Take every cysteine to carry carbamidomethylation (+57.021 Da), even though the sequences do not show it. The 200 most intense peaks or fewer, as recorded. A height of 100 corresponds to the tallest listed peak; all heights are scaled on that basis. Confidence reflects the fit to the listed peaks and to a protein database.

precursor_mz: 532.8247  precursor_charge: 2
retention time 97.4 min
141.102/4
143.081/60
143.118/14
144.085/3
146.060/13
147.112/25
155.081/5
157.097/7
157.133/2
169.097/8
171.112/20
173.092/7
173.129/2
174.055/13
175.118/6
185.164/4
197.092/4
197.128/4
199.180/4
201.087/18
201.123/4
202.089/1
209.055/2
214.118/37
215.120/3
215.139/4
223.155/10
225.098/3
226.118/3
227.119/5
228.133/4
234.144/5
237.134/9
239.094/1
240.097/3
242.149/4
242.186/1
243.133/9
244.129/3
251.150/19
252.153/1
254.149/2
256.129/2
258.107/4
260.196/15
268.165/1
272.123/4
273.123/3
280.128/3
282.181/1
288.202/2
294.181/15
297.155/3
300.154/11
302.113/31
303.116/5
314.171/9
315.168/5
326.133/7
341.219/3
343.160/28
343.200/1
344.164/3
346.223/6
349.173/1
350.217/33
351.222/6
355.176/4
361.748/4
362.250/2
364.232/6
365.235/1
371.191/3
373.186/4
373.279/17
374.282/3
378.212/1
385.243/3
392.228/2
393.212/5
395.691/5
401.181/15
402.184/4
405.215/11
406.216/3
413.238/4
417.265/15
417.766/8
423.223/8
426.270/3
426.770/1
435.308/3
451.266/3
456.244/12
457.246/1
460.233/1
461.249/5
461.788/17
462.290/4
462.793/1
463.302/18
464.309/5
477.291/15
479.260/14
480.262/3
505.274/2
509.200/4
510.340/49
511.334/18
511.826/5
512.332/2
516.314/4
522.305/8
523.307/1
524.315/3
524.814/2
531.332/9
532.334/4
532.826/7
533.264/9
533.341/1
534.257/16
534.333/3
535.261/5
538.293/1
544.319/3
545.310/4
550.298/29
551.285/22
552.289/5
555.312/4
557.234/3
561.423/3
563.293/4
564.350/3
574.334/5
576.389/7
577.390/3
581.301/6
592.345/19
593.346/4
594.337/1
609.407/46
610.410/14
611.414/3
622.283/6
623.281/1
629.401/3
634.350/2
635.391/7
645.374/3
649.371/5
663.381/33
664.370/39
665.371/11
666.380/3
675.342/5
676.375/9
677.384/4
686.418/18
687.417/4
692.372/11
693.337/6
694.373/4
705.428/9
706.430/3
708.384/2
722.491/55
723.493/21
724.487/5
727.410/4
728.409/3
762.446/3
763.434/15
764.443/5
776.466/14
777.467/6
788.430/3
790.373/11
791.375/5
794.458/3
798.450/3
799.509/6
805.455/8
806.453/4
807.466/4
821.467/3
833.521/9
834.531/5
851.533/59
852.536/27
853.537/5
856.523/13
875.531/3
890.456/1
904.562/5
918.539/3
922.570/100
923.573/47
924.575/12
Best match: (+43.01)-VAELVHILK (prob. 0.99)
Theoretical neutral mass: 1063.6390 Da
Matched intensity: 53%
Bond coverage: 8 of 8
From protein: Probable ATP-dependent RNA helicase DDX28 (DDX28, Q9NUL7)
Order not shown by the fragments: none
Explained peaks: 922.570 is y8 | 143.081 is b1 | 851.533 is y7 | 722.491 is y6 | 510.340 is y4 | 923.573 is y8 iso1 | 609.407 is y5 | 214.118 is b2 | 350.217 is internal-LVH | 343.160 is b3 | 852.536 is y7 iso1 | 147.112 is y1 | 723.493 is y6 iso1 | 251.150 is internal-HI | 201.087 is internal-AE | 463.302 is internal-LVHI | 461.788 is y8(2+) | 373.279 is y3 | 417.265 is y7-18(2+) | 260.196 is y2 | 479.260 is internal-ELVH | 610.410 is y5 iso1 | 924.575 is y8 iso2 | 456.244 is b4 | 692.372 is b6 | 223.155 is internal-HI-28 | 243.133 is internal-EL | 314.171 is internal-AEL | 237.134 is internal-VH | 833.521 is y7-18 | 805.455 is b7 | 417.766 is y7-18(2+) iso1 | 173.092 is internal-AE-28 | 532.826 is precursor(2+) | 351.222 is internal-LVH iso1 | 364.232 is internal-HIL | 315.168 is a3 | 853.537 is y7 iso2 | 834.531 is y7-18 iso1 | 464.309 is internal-LVHI iso1 | 904.562 is y8-18 | 413.238 is internal-AELV | 215.139 is internal-EL-28 | 462.290 is y8(2+) iso1 | 806.453 is b7 iso1 | 555.312 is b5 | 361.748 is y6(2+) | 524.315 is precursor-17(2+) | 426.270 is y7(2+) | 144.085 is b1 iso1 | 480.262 is internal-ELVH iso1 | 374.282 is y3 iso1 | 918.539 is b8 | 611.414 is y5 iso2 | 215.120 is b2 iso1 | 344.164 is b3 iso1 | 524.814 is precursor-17(2+) iso1 | 362.250 is y6(2+) iso1 | 242.186 is y2-18 | 457.246 is b4 iso1 | 426.770 is y7(2+) iso1 | 252.153 is internal-HI iso1 | 202.089 is internal-AE iso1 | 365.235 is internal-HIL iso1 | 462.793 is y8(2+) iso2

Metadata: Origin (species): Homo sapiens. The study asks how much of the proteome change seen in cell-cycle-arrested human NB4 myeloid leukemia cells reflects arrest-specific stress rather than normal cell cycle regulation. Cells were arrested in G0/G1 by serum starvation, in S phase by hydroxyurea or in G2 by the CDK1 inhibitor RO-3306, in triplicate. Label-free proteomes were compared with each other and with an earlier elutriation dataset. Experimental condition: strain: NB4; material: cells; medium: RPMI-1640; method: label-free nanoLC-MS/MS, Q Exactive, Top10 HCD. The digest was prepared with trypsin. Fragmentation mode: HCD.